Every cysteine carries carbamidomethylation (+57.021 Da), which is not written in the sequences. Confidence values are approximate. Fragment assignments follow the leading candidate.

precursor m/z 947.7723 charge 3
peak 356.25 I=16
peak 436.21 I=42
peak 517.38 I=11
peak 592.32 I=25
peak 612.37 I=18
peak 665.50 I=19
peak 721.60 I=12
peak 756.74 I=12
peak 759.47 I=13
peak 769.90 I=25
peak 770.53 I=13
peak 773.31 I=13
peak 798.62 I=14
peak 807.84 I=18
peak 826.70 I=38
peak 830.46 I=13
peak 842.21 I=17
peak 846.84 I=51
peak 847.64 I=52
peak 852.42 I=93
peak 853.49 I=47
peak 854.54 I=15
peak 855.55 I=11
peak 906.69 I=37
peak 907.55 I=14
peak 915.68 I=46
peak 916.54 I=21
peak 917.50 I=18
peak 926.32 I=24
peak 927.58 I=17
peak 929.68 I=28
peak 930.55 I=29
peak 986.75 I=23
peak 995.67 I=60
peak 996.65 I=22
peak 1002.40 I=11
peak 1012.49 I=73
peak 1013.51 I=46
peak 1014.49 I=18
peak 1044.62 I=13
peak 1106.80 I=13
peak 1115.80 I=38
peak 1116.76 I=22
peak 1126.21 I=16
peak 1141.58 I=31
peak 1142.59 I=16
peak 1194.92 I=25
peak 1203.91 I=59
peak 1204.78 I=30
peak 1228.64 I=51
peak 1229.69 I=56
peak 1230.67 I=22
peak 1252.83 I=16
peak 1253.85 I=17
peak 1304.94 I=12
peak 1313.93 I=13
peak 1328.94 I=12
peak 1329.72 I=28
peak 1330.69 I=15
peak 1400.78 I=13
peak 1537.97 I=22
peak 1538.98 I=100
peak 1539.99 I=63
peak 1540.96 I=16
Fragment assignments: y(3) = 436.21, y(5) = 592.32, y(7) = 852.42, y(8) = 1012.49, y(9) = 1141.58, y(10) = 1228.64, y(11) = 1329.72, y(11)++ = 665.50, y(12) = 1400.78, y(20)++ = 1115.80, y(22)++ = 1229.69, y(24)++ = 1313.93, b(6) = 612.37, b(14)++ = 721.60, b(16)++ = 807.84, b(18)++ = 915.68, b(19)++ = 995.67, b(23)++ = 1203.91, y(4)-H2O = 517.38, b(16)-H2O++ = 798.62, a(4) = 356.25, y(9) isotope = 1142.59, y(11) isotope = 1330.69
Ranking:
#1 SKPADLPGSCPFLAATSECPYGVTCR | confident
Modifications: only the fixed ones; Formula: C121H189N33O40S3; Share of listed intensity explained: 43%; Cleavages seen: 11 of 25; Protein: tRNA-dihydrouridine(47) synthase [NAD(P)(+)] (CHLRE_04g229948v5, A0A2K3DUZ8); Protein positions: 109-134; Taxon: Chlamydomonas reinhardtii; Order not fixed by the main ion series: S1-K2, P3-A4, D5-L6, P7-A14, P20-Y21, G22-V23, T24-R26

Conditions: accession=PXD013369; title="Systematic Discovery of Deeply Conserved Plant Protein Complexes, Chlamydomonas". Sample origin: Chlamydomonas reinhardtii. Native lysis (liquid N2 grinding, freeze-thaw, NP40 buffer, sonication) or CelLytic PN nuclear extraction; SEC (BioSep-SEC-s4000) or mixed-bed ion exchange (PolyWAX-PolyWAX-PolyCAT); trypsin digestion (SP3 or in solution); C18 desalting; 75 min topspeed CID LC-MS/MS on Orbitrap Fusion or Fusion Lumos. Experimental condition: run type: fraction series; strain: UTEX 2337 (cell wall-less); material: whole cells; extract: nuclear extract (CelLytic PN kit); method: size exclusion fractionation (BioSep-SEC-s4000), Orbitrap Fusion; fraction: 27. The peptides come from proteins digested with trypsin. Expect fragment mass errors of up to 0.5 m/z.